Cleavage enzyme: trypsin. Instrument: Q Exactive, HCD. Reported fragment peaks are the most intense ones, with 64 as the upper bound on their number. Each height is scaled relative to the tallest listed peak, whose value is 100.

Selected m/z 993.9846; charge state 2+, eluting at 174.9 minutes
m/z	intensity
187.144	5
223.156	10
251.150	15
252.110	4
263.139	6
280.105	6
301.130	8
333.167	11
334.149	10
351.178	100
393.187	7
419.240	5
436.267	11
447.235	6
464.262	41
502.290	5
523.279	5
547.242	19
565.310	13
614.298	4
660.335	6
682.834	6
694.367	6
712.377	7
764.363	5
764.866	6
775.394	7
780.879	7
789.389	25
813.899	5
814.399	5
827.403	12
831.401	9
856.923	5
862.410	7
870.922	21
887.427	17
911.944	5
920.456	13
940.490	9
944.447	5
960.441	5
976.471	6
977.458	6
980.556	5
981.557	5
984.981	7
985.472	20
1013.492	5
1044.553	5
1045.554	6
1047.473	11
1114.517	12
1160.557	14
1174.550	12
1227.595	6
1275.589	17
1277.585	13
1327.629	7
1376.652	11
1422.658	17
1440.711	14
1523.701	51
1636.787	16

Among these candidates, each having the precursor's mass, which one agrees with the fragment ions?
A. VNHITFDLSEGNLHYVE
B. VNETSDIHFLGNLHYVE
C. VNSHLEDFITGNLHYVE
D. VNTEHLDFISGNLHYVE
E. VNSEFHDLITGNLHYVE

VNHITFDLSEGNLHYVE, option A.

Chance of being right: 99%
Ion assignments:
* 223.16 = HI-28 internal
* 251.15 = HI internal
* 252.11 = NH internal
* 263.14 = YV internal
* 301.13 = HY internal
* 333.17 = b3-18
* 334.15 = b3-17
* 351.18 = b3
* 436.27 = a4
* 447.24 = b4-17
* 464.26 = b4
* 565.31 = b5
* 660.34 = y5
* 694.37 = b6-18
* 712.38 = b6
* 780.88 = b14-17^2+
* 789.39 = b14^2+
* 827.40 = b7
* 831.40 = y7
* 862.41 = b15-17^2+
* 870.92 = b15^2+
* 887.43 = y15^2+
* 911.94 = b16-17^2+
* 920.46 = b16^2+
* 940.49 = b8
* 944.45 = y16^2+
* 960.44 = y8
* 984.98 = precursor-18^2+
* 985.47 = precursor-17^2+
* 1047.47 = y9
* 1160.56 = y10
* 1275.59 = y11
* 1327.63 = b12
* 1422.66 = y12
* 1440.71 = b13
* 1523.70 = y13
* 1636.79 = y14